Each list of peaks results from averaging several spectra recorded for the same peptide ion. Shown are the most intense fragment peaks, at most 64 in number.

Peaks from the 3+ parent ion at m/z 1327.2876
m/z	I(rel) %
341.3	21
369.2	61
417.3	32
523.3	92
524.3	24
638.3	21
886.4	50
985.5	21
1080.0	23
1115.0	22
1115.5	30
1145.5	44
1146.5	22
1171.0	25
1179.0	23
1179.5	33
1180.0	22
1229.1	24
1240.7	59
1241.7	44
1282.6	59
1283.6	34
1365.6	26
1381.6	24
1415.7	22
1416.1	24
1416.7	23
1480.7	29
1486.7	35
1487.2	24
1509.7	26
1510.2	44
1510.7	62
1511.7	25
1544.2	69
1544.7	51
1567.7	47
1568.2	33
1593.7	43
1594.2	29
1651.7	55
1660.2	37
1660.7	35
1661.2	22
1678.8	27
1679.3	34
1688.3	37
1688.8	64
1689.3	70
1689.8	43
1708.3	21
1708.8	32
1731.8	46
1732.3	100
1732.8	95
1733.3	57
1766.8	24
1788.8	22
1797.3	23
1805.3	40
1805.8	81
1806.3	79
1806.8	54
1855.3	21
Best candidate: NTDFFGLVDGLNFAVQYQGKNGNPSGEGFTSGVTNN(+0.98)GR
Probability: 65%
Not ruled out: NTDFFGLVDGLNFAVQYQGKNGNPSGEGFTSGVTN(+0.98)NGR, probability 20%
Too few site-determining ions to place the modification firmly.
Protein's organism: Escherichia coli
Labelled peaks for the first candidate:
mz,ion
1480.7,y15
1651.7,y17
1486.7,y29^2+
1544.2,y30^2+
1678.8,y33^2+
1179.5,b11
1660.2,b32^2+
1365.6,y14-18
985.5,y29-18^3+ or y29-17^3+
1593.7,y31^2+ or b15-17

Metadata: Organism of origin: Escherichia coli. The fragmentation method was HCD. Fragment masses are of low resolution, good to about 0.5 m/z.